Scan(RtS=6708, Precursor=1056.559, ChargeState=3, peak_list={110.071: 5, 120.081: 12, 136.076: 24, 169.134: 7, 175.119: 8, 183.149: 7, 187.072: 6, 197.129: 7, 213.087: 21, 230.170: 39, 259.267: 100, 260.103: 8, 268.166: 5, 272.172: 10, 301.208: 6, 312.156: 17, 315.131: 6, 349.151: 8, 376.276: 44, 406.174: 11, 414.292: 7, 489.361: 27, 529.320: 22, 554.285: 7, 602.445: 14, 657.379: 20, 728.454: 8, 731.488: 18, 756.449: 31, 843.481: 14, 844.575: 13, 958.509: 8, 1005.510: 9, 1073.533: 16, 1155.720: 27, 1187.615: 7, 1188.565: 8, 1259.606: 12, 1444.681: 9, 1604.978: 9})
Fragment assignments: Imm-Y 136.076; int N[Deamidated]A 187.072; int PD 213.087; intact tag 230.170; b1 301.208; int PDV 312.156; int N[Deamidated]AQ 315.131; y1 376.276; b2 414.292; y2 489.361; b3 529.320; int PDVIE 554.285; y3 602.445; b4 657.379; a5 728.454; y4 731.488; b5 756.449; b6 843.481; y5 844.575; b7 958.509; b8 1073.533; y8 1155.720; b9 1188.565; b10 1259.606; b12 1444.681
Possible identities:
1. [TMT6plex]-AIDQVSN[Deamidated]DN[Deamidated]AQGEYYLPDVIEILK[TMT6plex]	98%
Modified residues: a TMT 6/10/11-plex tag on the N-terminus, deamidation on N7, deamidation on N9 and a TMT 6/10/11-plex tag on K24
Elemental formula: C136[13C]8H225N29[15N]2O48
Matched intensity: 66%
Cleavages seen: 17 of 23
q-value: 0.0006
Protein's organism: Bacillus subtilis
Measured neutral mass: 3166.655 Da
Stretches of unproven order: Q11-G12, E13-L16, P17-V19

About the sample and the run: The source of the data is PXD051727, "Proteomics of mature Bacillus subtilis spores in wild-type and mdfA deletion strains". Sampled organism(s): Bacillus subtilis PY79. Sample conditions: strain: PY79; material: mature spores; extract: high pH reversed-phase peptide fraction; fraction: 3. Protease for the digest: trypsin. Spectra were acquired on Orbitrap Fusion.